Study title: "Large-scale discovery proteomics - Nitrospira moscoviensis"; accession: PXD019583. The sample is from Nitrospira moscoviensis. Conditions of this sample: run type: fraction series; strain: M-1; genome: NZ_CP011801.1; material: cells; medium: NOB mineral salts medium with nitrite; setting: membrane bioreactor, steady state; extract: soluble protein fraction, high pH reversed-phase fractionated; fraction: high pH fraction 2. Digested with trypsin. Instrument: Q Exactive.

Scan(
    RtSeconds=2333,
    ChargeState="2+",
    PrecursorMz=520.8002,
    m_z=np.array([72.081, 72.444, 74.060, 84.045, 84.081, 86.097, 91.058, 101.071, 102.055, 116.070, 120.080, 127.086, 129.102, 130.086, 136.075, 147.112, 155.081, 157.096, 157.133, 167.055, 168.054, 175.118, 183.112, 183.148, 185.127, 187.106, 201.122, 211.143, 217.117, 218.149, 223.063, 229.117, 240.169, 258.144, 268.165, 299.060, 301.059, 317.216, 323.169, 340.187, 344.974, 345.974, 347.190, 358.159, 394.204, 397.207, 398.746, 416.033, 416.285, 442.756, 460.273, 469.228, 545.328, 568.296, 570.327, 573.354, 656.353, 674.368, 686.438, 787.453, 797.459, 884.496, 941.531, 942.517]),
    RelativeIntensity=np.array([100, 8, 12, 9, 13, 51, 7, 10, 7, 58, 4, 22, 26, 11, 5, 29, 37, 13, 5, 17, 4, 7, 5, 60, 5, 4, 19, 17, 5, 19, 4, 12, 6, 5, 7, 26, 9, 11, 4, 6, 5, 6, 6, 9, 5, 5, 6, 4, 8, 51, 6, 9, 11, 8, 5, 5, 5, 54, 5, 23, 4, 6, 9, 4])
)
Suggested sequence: VGPIEEVVAK
Confidence: 0.99
Other candidates: none close
Elemental formula: C47H81N11O15; Theoretical neutral mass: 1039.5914 Da; Backbone bonds with an ion: 9 of 9; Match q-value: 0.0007; Protein match: ATP synthase subunit beta (atpD, A0A0K2G7Z8); Taxon: Nitrospira moscoviensis; Neutral mass: 1039.586 Da; Cleavage: one end was not made by the enzyme
Fragment matches: 72.081 V immonium, 84.045 E-18 immonium, 84.081 K-17 immonium, 86.097 L/I immonium, 102.055 E immonium, 127.086 int(GP-28), 129.102 a(2), 130.086 y(1)-17, 147.112 y(1), 155.081 int(GP), 157.096 b(2), 183.148 int(PI-28), 201.122 y(2)-17, 211.143 int(PI), 218.149 y(2), 229.117 int(EV), 268.165 int(GPI), 317.216 y(3), 340.187 int(PIE), 358.159 int(EEV), 397.207 int(GPIE), 416.285 y(4), 442.756 y(8)(2+), 469.228 int(PIEE), 545.328 y(5), 568.296 int(PIEEV), 656.353 y(6)-18, 674.368 y(6), 787.453 y(7), 884.496 y(8), 941.531 y(9)